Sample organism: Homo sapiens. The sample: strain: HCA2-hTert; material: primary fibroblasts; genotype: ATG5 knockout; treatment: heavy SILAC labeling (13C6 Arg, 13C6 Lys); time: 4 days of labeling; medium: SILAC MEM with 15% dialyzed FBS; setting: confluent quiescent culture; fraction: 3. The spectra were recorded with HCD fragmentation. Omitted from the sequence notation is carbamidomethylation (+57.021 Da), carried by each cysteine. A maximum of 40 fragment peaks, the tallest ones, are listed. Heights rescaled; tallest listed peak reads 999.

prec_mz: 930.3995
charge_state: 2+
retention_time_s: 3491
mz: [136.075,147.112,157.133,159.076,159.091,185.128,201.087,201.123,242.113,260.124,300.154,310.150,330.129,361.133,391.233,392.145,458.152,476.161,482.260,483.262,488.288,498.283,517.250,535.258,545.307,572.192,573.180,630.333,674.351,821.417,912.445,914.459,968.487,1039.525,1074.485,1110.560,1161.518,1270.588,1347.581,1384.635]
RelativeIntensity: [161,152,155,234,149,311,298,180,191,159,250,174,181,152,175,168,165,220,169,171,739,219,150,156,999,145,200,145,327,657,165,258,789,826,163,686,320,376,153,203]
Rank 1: TGSDDNCAAFFEGPPFK (confident, 99%)
Chemical formula: C82H114N20O28S | Theoretical neutral mass: 1858.7832 Da | Error: +0.7 ppm | Bond coverage: 13 of 16 | Protein match: WD repeat-containing protein 1 (WDR1, O75083) | Taxon: Homo sapiens | Precursor neutral mass: 1858.784 Da | Order not shown by the fragments: T1-G2, S3-D4, P15-F16
Ions assigned:
mz,ion
147.112,y1 +K
391.233,y3 +PF
488.288,y4 +P
545.307,y5 +G
674.351,y6 +E
821.417,y7 +F
968.487,y8 +F
1039.525,y9 +A
1110.560,y10 +A
1270.588,y11 +C
1384.635,y12 +N
159.076,b2 +TG
361.133,b4 +SD
476.161,b5 +D
458.152,b5-H2O
572.192,b6-H2O
573.180,b6-NH3